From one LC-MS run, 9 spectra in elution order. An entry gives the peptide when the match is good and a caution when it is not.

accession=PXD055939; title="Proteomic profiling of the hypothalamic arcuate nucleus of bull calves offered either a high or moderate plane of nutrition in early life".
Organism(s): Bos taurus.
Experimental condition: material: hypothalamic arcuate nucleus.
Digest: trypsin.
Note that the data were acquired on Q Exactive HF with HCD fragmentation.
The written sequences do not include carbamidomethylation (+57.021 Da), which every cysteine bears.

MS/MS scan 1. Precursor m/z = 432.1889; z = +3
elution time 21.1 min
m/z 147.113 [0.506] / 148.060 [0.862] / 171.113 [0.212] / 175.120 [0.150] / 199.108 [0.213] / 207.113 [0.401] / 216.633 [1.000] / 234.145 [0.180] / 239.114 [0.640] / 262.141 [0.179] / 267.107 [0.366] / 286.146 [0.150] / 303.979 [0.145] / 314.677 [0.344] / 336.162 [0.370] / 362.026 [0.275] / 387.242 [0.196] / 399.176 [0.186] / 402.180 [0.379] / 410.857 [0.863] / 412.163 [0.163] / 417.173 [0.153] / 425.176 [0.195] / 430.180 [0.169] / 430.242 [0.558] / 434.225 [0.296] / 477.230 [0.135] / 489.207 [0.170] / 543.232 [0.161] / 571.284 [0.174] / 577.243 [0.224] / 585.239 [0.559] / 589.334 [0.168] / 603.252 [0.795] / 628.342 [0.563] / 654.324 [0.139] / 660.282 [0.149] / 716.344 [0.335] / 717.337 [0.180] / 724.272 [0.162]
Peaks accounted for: 147.113 is y1 | 262.141 is y2 | 434.225 is y4 | 571.284 is y5 | 286.146 is y5(2+) | 267.107 is b2 | 430.180 is b3 | 577.243 is b4 | 724.272 is b5 | 654.324 is y6-CH4SO | 412.163 is b3-H2O | 660.282 is b5-CH4SO | 239.114 is a2 | 402.180 is a3 | 410.857 is precursor-CH4SO(3+) | 425.176 is internal-HATD
Top candidate: HEYFM(+15.99)HATDK (almost certain)
Theoretical neutral mass: 1293.5448 Da; Precursor neutral mass: 1293.545 Da; Order not shown by the fragments: H1-E2, A7-T8

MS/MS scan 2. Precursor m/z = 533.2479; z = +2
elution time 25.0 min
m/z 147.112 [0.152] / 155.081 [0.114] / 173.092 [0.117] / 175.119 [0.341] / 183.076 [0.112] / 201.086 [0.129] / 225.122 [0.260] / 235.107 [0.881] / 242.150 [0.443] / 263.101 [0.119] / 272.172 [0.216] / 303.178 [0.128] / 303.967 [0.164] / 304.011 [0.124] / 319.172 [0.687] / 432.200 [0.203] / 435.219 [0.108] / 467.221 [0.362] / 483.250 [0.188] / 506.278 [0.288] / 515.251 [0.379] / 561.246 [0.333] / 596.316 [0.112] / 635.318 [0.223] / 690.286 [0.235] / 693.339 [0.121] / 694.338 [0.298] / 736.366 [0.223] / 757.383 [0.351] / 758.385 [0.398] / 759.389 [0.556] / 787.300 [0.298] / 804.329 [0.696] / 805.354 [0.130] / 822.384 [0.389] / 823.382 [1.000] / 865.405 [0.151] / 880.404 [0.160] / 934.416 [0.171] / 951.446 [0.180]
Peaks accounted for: 175.119 is y1 | 506.278 is y4 | 635.318 is y5 | 736.366 is y6 | 865.405 is y7 | 201.086 is b2 | 183.076 is b2-H2O | 173.092 is a2
Top candidate: EAETETVMR (highly likely)
Theoretical neutral mass: 1064.4808 Da; Precursor neutral mass: 1064.481 Da; Order not shown by the fragments: E1-A2, T6-M8
Apparently also in the isolation window: DFNEECPR (2+), giving 263.101 is b2 | 272.172 is y2 | 432.200 is y3 | 561.246 is y4 | 690.286 is y5 | 804.329 is y6

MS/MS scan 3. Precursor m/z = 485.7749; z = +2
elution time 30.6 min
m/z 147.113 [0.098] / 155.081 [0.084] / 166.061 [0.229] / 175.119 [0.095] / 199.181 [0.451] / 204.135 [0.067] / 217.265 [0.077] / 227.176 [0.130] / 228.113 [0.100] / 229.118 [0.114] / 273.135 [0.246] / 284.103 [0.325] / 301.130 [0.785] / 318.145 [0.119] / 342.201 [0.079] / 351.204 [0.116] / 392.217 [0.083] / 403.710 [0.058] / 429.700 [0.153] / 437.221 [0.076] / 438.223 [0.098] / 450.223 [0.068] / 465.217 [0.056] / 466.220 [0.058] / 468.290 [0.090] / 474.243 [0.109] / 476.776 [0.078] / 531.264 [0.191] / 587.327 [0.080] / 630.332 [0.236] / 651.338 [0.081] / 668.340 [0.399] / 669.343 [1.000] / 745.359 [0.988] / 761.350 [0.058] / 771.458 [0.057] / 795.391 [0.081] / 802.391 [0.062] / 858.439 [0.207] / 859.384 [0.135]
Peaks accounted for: 175.119 is y1 | 474.243 is y5 | 587.327 is y6 | 771.458 is y8 | 342.201 is y7-NH3(2+) | 651.338 is b8-NH3 | 476.776 is precursor-H2O(2+)
Top candidate: QAALLGGGQR (highly likely)
Theoretical neutral mass: 969.5356 Da; Precursor neutral mass: 969.535 Da; Order not shown by the fragments: Q1-A2, A3-L4, G6-Q9

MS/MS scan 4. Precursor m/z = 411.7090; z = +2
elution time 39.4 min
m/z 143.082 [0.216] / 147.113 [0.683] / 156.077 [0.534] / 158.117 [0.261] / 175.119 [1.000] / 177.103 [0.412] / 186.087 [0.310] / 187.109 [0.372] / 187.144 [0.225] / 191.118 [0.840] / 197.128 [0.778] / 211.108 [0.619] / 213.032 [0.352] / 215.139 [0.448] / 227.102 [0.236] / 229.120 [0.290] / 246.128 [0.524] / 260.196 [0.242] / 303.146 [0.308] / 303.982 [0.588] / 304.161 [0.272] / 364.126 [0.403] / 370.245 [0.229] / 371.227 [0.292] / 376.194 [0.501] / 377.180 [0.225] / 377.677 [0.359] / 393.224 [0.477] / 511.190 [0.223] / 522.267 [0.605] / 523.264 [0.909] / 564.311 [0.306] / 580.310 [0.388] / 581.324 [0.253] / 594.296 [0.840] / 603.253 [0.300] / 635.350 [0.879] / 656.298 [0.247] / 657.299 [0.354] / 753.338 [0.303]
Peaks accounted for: 175.119 is y1 | 376.194 is y3 | 523.264 is y4 | 594.296 is y5 | 229.120 is b2 | 211.108 is b2-H2O
Top candidate: (+42.01)-SVAFSNR (highly likely)
Theoretical neutral mass: 821.4032 Da; Precursor neutral mass: 821.403 Da; Order not shown by the fragments: S1-V2, S5-N6

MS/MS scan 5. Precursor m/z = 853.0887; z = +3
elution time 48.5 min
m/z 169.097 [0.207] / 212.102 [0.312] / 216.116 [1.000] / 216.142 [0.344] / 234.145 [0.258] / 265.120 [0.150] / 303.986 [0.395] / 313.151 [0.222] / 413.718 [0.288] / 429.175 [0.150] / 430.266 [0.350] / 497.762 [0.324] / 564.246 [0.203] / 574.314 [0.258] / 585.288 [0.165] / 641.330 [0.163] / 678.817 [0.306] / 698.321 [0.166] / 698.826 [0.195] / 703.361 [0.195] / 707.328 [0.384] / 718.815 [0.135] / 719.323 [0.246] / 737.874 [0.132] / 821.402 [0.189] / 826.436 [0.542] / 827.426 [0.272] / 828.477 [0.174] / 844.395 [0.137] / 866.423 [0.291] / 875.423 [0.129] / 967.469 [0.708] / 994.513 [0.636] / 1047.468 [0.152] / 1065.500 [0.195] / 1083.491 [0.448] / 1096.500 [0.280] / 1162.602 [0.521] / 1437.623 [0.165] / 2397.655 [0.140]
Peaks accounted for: 826.436 is y8 | 413.718 is y8(2+) | 994.513 is y10 | 497.762 is y10(2+) | 1162.602 is y12 | 737.874 is y15(2+) | 585.288 is b6 | 1083.491 is b11 | 1065.500 is b11-H2O | 313.151 is internal-PNT
Top candidate: TPTPSTPGDTQPNTPAPAPPAEDGIK (about even)
Precursor neutral mass: 2556.244 Da
Apparently also in the isolation window: EYGPYETYEGSPVSK (2+), giving 234.145 is y2 | 430.266 is y4 | 574.314 is y6 | 703.361 is y7 | 866.423 is y8 | 967.469 is y9

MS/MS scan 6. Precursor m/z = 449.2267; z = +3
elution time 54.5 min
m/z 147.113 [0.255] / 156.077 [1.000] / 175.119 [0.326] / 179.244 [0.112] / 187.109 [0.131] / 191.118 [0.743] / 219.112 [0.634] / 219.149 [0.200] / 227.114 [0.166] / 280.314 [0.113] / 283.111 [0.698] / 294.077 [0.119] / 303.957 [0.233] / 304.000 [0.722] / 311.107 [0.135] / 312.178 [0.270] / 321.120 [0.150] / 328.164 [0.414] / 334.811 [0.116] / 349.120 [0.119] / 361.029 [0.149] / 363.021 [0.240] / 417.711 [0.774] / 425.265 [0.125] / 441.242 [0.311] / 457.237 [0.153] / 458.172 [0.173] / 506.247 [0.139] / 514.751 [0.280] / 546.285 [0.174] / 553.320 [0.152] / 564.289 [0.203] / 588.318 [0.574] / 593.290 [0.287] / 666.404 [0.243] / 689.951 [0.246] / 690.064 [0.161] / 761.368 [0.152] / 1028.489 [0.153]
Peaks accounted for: 175.119 is y1 | 312.178 is y2 | 425.265 is y3 | 553.320 is y4 | 666.404 is y5 | 457.237 is y7(2+) | 1028.489 is y8 | 514.751 is y8(2+) | 564.289 is y9(2+) | 219.112 is b2 | 191.118 is a2
Top candidate: AFVDSCLQLHR (almost certain)
Theoretical neutral mass: 1344.6609 Da; Precursor neutral mass: 1344.658 Da; Order not shown by the fragments: A1-F2, S5-C6

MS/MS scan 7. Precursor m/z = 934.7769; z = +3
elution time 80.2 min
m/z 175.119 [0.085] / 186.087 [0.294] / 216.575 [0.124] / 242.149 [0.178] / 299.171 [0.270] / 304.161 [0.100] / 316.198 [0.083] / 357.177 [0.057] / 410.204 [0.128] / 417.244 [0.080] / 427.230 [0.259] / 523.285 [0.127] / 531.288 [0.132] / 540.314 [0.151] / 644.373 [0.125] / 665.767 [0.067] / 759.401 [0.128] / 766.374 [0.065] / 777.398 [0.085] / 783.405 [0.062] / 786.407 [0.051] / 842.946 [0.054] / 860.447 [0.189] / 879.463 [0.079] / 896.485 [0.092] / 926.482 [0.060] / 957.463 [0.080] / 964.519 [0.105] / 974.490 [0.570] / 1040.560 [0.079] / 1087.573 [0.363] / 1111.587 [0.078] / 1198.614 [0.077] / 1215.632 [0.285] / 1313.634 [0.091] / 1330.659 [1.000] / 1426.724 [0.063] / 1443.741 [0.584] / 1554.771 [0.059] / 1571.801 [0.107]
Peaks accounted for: 964.519 is y9 | 1111.587 is y10 | 665.767 is b11(2+)
Top candidate: NSDRPCDEVQEVVYFPAAVHDNLK (about even); or IFVGLCQVGAWGCFDEFNRLEER (less likely)
Precursor neutral mass: 2801.309 Da
Apparently also in the isolation window: ANLQIDQLNTDLNLER (2+), giving 175.119 is y1 | 186.087 is b2 | 299.171 is b3 | 304.161 is y2 | 417.244 is y3 | 427.230 is b4 | 531.288 is y4 | 540.314 is b5 | 644.373 is y5 | 759.401 is y6 | 783.405 is b7 | 860.447 is y7 | 896.485 is b8 | 974.490 is y8 | 1087.573 is y9 | 1215.632 is y10 | 1330.659 is y11 | 1443.741 is y12 | 1571.801 is y13

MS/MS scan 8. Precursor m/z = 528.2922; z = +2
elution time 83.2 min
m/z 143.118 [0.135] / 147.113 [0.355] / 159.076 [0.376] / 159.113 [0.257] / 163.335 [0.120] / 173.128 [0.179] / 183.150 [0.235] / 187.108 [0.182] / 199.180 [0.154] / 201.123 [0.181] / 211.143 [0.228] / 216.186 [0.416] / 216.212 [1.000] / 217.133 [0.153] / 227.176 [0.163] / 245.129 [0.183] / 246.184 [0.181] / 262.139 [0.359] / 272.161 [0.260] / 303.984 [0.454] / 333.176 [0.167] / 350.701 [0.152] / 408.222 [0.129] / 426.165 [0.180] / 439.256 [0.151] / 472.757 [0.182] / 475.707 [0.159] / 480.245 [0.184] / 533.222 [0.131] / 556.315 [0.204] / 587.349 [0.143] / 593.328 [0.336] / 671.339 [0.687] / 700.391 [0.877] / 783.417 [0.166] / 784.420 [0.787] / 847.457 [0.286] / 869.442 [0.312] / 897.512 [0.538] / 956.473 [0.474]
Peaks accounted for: 147.113 is y1 | 246.184 is y2 | 556.315 is y4 | 671.339 is y5 | 784.420 is y6 | 897.512 is y7 | 159.076 is b2 | 272.161 is b3 | 426.165 is internal-DFY
Top candidate: SALLDFYVK (almost certain)
Theoretical neutral mass: 1054.5699 Da; Precursor neutral mass: 1054.570 Da; Order not shown by the fragments: S1-A2, F6-Y7
Apparently also in the isolation window: VSFELFADK (2+), giving 187.108 is b2 | 262.139 is y2 | 333.176 is y3 | 480.245 is y4 | 593.328 is y5 | 869.442 is y7 | 956.473 is y8

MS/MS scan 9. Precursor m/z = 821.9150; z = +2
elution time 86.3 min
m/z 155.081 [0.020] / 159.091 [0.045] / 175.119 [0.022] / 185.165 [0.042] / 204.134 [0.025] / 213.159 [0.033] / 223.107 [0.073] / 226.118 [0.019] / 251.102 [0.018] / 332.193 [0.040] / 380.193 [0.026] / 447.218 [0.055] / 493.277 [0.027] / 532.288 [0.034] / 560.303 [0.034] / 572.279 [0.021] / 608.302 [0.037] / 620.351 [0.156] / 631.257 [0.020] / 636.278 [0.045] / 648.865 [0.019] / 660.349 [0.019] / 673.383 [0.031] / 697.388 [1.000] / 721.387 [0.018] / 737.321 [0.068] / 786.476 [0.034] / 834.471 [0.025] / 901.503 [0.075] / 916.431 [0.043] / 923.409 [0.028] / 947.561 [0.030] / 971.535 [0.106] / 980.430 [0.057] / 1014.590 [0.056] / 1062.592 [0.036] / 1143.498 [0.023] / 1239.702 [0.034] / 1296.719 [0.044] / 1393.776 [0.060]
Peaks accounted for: 175.119 is y1 | 532.288 is y4 | 660.349 is y6 | 971.535 is y9 | 159.091 is imm W
Top candidate: AGLEDWPLTGAPPYR (highly likely)
Theoretical neutral mass: 1641.8151 Da; Precursor neutral mass: 1641.815 Da; Order not shown by the fragments: A1-W6, P7-T9, G10-A11, P12-Y14
Apparently also in the isolation window: SYPGPQLDILIDQGK (2+), giving 204.134 is y2 | 251.102 is b2 | 332.193 is y3 | 447.218 is y4 | 560.303 is y5 | 786.476 is y7 | 901.503 is y8 | 1014.590 is y9 | 1239.702 is y11 | 1296.719 is y12 | 1393.776 is y13